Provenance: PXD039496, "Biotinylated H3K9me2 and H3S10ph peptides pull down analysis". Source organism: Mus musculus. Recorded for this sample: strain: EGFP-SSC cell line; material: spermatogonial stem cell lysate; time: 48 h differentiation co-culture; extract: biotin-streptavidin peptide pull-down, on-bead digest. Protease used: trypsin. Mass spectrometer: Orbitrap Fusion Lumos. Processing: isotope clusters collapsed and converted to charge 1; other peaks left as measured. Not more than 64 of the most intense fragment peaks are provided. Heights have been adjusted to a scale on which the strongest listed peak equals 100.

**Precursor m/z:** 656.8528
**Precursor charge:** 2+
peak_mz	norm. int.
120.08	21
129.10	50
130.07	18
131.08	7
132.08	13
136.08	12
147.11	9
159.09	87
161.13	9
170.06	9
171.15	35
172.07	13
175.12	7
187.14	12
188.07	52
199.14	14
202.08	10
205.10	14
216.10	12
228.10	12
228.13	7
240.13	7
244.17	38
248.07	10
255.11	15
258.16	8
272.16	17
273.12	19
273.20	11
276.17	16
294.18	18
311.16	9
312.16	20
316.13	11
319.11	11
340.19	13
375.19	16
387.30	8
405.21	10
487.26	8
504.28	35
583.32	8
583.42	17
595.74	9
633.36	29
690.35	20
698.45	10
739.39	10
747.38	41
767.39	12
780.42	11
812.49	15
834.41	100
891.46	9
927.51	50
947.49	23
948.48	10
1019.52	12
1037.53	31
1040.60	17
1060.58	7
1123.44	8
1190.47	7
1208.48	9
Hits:
1. FKEQFPEIFK (almost certain, 99%)
Chemical formula: C65H93N13O16
Theoretical neutral mass: 1311.6863 Da
Precursor error: +3.6 ppm
Matched intensity: 19%
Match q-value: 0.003
Protein match: MCG1035416 (mCG_1035416, A0ABJ3HKR0)
Location: 140-149
Observed mass: 1311.691 Da
Fragment matches: immonium F (120.08), y1-H2O (129.10), y1 (147.11), b2-H2O (258.16), b2 (276.17), y2 (294.18), b3 (405.21), y9++ (583.32), y5 (633.36), y7-NH3 (891.46), b8 (1019.52), y8 (1037.53)